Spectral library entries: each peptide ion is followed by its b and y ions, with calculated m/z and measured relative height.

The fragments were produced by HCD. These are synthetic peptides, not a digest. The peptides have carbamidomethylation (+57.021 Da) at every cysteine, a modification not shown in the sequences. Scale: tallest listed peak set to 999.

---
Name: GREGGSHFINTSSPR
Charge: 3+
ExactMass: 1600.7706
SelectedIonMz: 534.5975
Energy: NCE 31
productMz: [175.119,214.130,272.172,341.157,343.172,359.204,414.691,446.236,461.243,471.233,528.255,529.773,544.247,547.283,578.778,630.310,661.326,665.810,681.306,694.831,774.410,828.375,921.479,941.459]
h: [24,7,41,990,5,45,770,151,6,150,147,28,227,254,23,15,999,6,541,16,647,87,245,15]
annotation: ["y1","b2","y2","b7^2","b3","y3","b8^2","y4","y8^2","b9^2","b10^2","y9^2","b6","y5","b11^2","y12^2","y6","b13^2","b7","y13^2","y7","b8","y8","b9"]

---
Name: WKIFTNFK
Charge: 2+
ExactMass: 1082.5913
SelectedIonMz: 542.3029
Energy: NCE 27
productMz: [147.113,294.181,315.182,385.216,408.224,428.266,449.263,509.272,575.334,656.340,676.382,769.424,790.425,897.519,937.493]
h: [38,30,220,2,30,130,133,81,13,352,4,999,11,121,18]
annotation: ["y1","y2","b2","y6^2","y3","b3","y7^2","y4","b4","y5","b5","y6","b6","y7","b7"]

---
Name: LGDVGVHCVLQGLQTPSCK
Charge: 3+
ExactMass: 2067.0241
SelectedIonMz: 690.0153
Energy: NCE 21
productMz: [147.113,171.113,286.140,417.213,445.724,469.232,491.228,509.753,525.774,566.295,589.803,592.276,618.314,674.856,720.334,738.885,789.409,833.419,842.419,890.440,937.456,949.467,977.977,1018.499,1050.540]
h: [242,273,150,272,141,207,711,262,343,172,625,638,999,513,818,358,348,225,384,764,239,321,256,365,226]
annotation: ["y1","b2","b3","y7^2","y8^2","b9^2","y4","y9^2","b10^2","y10^2","b11^2","y5","b12^2","b13^2","y6","b14^2","b15^2","y7","y15^2","y8","b9","y17^2","y18^2","y9","b10"]

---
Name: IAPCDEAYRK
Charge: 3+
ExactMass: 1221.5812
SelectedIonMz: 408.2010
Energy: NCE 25
productMz: [147.113,185.128,233.642,269.161,303.214,333.682,391.196,466.277,471.211,519.737,537.314,555.256,557.239,666.357,686.281,781.384,941.415,1038.467]
h: [6,116,3,17,7,7,5,20,80,999,28,173,1,26,1,61,57,1]
annotation: ["y1","b2","y3^2","y4^2","y2","y5^2","y6^2","y3","y7^2","y8^2","y4","y9^2","b5","y5","b6","y6","y7","y8"]

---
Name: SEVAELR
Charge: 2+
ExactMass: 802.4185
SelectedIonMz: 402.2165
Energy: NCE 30
productMz: [175.119,217.082,244.645,288.203,294.179,316.150,417.246,488.283,587.351,716.394]
h: [197,607,6,225,8,36,166,782,999,28]
annotation: ["y1","b2","y4^2","y2","y5^2","b3","y3","y4","y5","y6"]

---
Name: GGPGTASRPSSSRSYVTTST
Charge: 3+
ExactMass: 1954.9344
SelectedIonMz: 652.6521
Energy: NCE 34
productMz: [115.050,120.066,207.098,212.103,269.124,308.145,370.172,409.193,441.209,599.800,643.316,684.342,714.857,724.847,758.374,774.382,781.395,793.892,824.906,844.416,872.927,875.429,918.945,921.453,1272.607]
h: [95,940,653,169,141,53,94,24,29,101,73,80,96,193,294,294,44,684,440,788,999,366,199,149,106]
annotation: ["b2","y1","y2","b3","b4","y3","b5","y4","b6","b13^2","b14^2","b8","y13^2","b15^2","y14^2","b16^2","b9","y15^2","b17^2","y16^2","y17^2","b18^2","b19^2","y18^2","y12"]

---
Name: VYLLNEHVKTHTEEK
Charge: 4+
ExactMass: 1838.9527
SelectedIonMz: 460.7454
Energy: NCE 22
productMz: [147.113,263.139,276.155,322.156,370.196,372.680,376.223,413.211,435.229,436.727,451.225,486.261,488.920,506.246,522.275,526.614,554.791,580.969,619.312,643.305,676.334,732.876,744.352,789.418,872.447,971.516]
h: [10,125,23,4,4,5,13,4,3,7,37,11,163,10,3,999,19,392,19,5,188,224,5,32,3,1]
annotation: ["y1","b2","y2","y5^2","y9^3","y6^2","b3","y10^3","b7^2","y7^2","y11^3","y8^2","y12^3","y4","b13^3","y13^3","y9^2","y14^3","y10^2","y5","y11^2","y12^2","y6","y13^2","y7","y8"]